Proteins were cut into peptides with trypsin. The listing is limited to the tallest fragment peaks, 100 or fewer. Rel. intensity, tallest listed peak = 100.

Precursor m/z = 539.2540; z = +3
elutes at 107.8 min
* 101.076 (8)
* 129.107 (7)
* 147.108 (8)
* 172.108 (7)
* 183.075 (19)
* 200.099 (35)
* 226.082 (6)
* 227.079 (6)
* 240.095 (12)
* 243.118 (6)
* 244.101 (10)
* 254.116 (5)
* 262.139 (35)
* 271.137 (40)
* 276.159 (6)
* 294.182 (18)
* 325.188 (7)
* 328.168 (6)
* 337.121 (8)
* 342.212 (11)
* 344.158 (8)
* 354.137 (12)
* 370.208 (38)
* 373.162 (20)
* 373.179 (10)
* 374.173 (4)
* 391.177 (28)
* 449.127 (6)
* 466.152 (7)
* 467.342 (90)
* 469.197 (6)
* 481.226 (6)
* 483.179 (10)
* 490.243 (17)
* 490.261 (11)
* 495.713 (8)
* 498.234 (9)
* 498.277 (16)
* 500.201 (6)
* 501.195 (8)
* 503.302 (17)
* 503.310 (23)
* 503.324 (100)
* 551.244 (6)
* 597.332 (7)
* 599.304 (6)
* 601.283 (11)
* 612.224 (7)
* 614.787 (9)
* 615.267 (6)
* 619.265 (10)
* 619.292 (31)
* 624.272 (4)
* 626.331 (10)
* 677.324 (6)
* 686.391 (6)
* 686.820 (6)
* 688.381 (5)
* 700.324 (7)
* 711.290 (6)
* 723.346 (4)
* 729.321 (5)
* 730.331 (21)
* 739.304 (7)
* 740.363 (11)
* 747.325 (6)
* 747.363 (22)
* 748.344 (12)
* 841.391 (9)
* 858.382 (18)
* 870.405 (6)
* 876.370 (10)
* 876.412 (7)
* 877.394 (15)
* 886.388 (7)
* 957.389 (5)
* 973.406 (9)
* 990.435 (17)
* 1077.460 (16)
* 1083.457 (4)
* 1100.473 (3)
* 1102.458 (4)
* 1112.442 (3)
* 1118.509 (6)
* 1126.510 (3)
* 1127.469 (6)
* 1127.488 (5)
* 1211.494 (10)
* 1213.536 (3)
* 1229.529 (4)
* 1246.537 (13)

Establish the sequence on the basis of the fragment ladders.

A precursor at m/z 539.2540 with charge 3+ means a neutral mass of 1614.740 Da.

Beginning at water plus a proton (19.018), read the y ions from the C-terminus:
y2 262.139: +243.121 = a gap that fits D + K, or R + S (order open)
y3 391.177: +129.038 = E
y4 490.243: +99.066 = V
y5 619.292: +129.049 = E
y6 747.363: +128.071 = Q
y8 990.435: +243.072 = a gap that fits D + Q, or E + N (order open)
y9 1118.509: +128.074 = Q
The gap from the last y ion to the whole peptide (MH+) is 497.24, which corresponds to an unresolved gap

From a start of one proton (1.007), the b ions read from the N-terminal end:
b2 200.099: +199.092 = a gap that fits A + Q (order open)
b3 271.137: +71.038 = A
b4 370.208: +99.071 = V
b6 626.331: +256.123 = a mass that would fit Q + Q
b7 740.363: +114.032 = N
b? 1126.510: +386.147 = an unresolved gap

Joining the ladders at b 370.208 and y 1118.509: 128.04 = Q
Joining the ladders at b 740.363 and y 747.363: 129.03 = E

Putting the steps together: [199.092]AVQQNEQEVE[243.121]. This is not a full sequence.

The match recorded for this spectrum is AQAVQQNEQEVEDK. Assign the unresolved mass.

199.092 Da is AQ, whose residues add up to 199.096.
243.121 Da is DK, whose residues add up to 243.122.
Its calculated mass is 1614.749 Da, and the precursor gives 1614.740.

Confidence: secure
Ions assigned: 262.139 y2 | 391.177 y3 | 490.243 y4 | 619.292 y5 | 747.363 y6 | 374.173 y6 2+ | 990.435 y8 | 495.713 y8 2+ | 1118.509 y9 | 1246.537 y10 | 200.099 b2 | 271.137 b3 | 370.208 b4 | 626.331 b6 | 740.363 b7 | 1126.510 b10 | 373.179 y3-H2O | 601.283 y5-H2O | 730.331 y6-NH3 | 858.382 y7-H2O | 973.406 y8-NH3 | 1100.473 y9-H2O | 551.244 y9-NH3 2+ | 1229.529 y10-NH3 | 614.787 y10-H2O 2+ | 615.267 y10-NH3 2+ | 700.324 y12-NH3 2+ | 183.075 b2-NH3 | 254.116 b3-NH3 | 723.346 b7-NH3 | 172.108 a2 | 342.212 a4